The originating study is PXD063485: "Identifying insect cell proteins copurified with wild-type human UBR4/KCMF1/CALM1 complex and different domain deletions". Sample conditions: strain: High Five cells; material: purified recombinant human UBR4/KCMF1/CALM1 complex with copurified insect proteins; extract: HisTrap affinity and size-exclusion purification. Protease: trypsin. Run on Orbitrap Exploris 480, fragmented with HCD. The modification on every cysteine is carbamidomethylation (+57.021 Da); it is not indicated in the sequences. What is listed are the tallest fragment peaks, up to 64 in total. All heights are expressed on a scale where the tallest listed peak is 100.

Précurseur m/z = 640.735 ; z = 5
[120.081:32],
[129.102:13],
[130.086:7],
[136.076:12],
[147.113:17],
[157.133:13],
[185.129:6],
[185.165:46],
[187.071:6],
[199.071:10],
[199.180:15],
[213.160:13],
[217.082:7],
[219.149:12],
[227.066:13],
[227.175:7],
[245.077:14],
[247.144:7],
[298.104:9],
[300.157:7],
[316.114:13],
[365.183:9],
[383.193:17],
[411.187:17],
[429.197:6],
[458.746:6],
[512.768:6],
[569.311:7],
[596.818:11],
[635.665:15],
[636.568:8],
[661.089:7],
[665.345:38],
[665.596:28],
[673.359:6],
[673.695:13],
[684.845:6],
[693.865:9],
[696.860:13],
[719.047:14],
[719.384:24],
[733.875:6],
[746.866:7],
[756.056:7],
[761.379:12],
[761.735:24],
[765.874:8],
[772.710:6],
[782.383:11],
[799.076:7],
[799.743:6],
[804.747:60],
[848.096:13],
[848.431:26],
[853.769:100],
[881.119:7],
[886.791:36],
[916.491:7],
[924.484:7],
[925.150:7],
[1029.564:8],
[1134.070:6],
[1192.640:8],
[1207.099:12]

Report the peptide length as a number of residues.
26 amino acid residues.

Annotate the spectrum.
y20(3+) 853.769
b20(3+) 804.747
int. IV-CO 185.165
y21(3+) 886.791
Imm-F 120.081
y17(3+) isotope 719.384
y18(3+) 761.735
b4-H2O 411.187
y1 147.113
y15(3+) 635.665
int. LI-CO 199.180
y17(3+) 719.047
b2 245.077
b2-H2O 227.066
int. AL-CO 157.133
y16(3+) isotope 673.695
int. IV 213.160
y11(2+) 696.860
b3 316.114
y1-H2O 129.102
Imm-Y 136.076
int. VF-CO 219.149
y12(2+) 761.379
y9(2+) 596.818
b3-H2O 298.104
y8 1029.564
y9 1192.640
y22(3+) 924.484
int. VF 247.144
a2 217.082
int. LI 227.175
y7 916.491
int. DAL 300.157
y1-NH3 130.086
int. AL 185.129
int. DA 187.071
b19-NH3(2+) 1134.070
b4 429.197
y16(3+) 673.359
y7(2+) 458.746

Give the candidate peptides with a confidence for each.
1. EDALIVFEQHIRNLEAEYLQEREQVK [99%]

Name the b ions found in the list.
b2, b3, b4 and b20.